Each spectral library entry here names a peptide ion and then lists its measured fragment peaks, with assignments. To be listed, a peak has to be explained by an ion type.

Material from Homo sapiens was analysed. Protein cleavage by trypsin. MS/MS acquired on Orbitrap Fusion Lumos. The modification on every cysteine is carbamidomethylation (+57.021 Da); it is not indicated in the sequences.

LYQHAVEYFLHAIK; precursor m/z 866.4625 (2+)
147.11|3542 y1, 209.10|3195 internal HA, 249.16|4519 a2, 277.16|4224 b2, 468.29|3852 y4, 613.30|8035 b5, 664.37|4826 y11++, 701.35|5711 b11++, 736.87|9740 b12++, 1020.55|4100 y8,
1190.64|9999 y10, 1264.62|5699 b10, 1327.71|5521 y11
Chance of being right: 99%